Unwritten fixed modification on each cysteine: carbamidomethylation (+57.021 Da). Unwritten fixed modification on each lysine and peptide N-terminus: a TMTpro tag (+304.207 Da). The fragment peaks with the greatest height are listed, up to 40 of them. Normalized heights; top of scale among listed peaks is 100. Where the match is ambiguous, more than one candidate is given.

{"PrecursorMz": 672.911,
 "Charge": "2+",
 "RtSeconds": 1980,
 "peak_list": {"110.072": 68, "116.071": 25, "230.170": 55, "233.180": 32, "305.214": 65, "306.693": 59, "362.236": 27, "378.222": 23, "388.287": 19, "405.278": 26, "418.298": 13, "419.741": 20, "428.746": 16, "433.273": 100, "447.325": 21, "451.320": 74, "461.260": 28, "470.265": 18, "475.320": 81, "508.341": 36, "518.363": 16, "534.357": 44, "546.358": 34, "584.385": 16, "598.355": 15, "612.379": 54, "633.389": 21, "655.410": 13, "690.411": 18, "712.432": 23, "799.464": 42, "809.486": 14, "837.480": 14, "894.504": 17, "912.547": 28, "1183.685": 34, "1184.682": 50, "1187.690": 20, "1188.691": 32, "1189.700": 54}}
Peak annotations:
ion	m/z
tag ion	305.214
a_1	405.278
b_1	433.273
y_1	451.320
y_2	508.341
a_2	518.363
b_2	546.358
b_3	633.389
y_3	655.410
b_4	690.411
y_4	712.432
y_5	799.464
a_5	809.486
b_5	837.480
b_6	894.504
y_6	912.547
Likeliest peptide: QISGFGK
P(correct): 0.99
Mods: only the fixed ones | Molecular formula: C49[13C]14H103N11[15N]4O16 | Theoretical neutral mass: 1343.8058 Da | Explained intensity: 40% | Bonds covered: 6 of 6 | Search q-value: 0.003 | Protein match: Membrane cofactor protein (CD46, P15529) | Neutral mass: 1343.807 Da | Order taken from the database: none

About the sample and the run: The analysed material came from Homo sapiens. Cells heated 3 min at 8 temperatures (41–63 °C), freeze-thaw lysis, soluble fraction digested with Lys-C/trypsin, TMTpro 16-plex labeled (two cell lines per set), HiRIEF fractionation (pI 3-10), nanoLC C18 on Q Exactive HF, DDA top5 HCD. Conditions of this sample: material: cells; health: childhood B cell precursor acute lymphoblastic leukemia; extract: soluble protein after heat treatment; fraction: 56. Cleavage enzyme: trypsin. Fragmentation: HCD; instrument: Q Exactive HF.